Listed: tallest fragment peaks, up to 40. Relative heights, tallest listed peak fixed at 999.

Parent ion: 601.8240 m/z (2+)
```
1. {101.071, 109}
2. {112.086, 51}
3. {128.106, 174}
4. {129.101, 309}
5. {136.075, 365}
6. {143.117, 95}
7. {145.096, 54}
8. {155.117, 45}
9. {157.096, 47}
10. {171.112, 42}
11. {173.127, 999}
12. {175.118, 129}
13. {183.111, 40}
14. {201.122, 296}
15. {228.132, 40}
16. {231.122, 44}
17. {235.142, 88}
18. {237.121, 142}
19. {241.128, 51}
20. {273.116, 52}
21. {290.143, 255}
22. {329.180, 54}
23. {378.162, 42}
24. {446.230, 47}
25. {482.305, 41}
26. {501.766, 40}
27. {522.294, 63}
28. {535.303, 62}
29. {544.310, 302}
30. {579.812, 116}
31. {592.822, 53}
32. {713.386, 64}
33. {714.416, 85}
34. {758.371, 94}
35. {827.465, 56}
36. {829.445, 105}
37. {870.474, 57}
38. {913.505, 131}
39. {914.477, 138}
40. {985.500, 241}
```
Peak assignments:
  290.143 y_2+ +RD
  501.766 y_9++
  201.122 b_2+ +TV
  329.180 b_4+ +AG
  913.505 b_9+
  535.303 b_10++ +R
  273.116 y_2-NH3+
  758.371 y_6-NH3+
  985.500 y_9-NH3+
  183.111 b_2-H2O+
  173.127 a_2+
  592.822 precursor-H2O++
  129.101 int(GV-CO)
  143.117 int(VA-CO)
  157.096 int(GV)
  171.112 int(VA)
  228.132 int(VAG)
  112.086 imm(R-NH3)
Best candidate: TVAGVTRIDRD (strong)
Elemental formula: C49H87N17O18
Precursor mass error: -6.7 ppm
Share of listed intensity explained: 56%
Protein match: Phosphatidylserine decarboxylase proenzyme (psd, Q9ZBK6)
Protein positions: 208-218
Precursor neutral mass: 1201.633 Da
Order not fixed by the main ion series: T1-V2, A3-G4, V5-D9

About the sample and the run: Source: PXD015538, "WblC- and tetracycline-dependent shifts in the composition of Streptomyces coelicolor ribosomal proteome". The sample derives from Streptomyces coelicolor A3(2). The sample: strain: A3(2); material: 70S ribosome fraction; genotype: wblC deletion mutant; treatment: tetracycline; dose: 0.25 µg/ml; time: 2 h. Digestion protease: trypsin. Peptides were fragmented with HCD and the spectra were recorded on Q Exactive.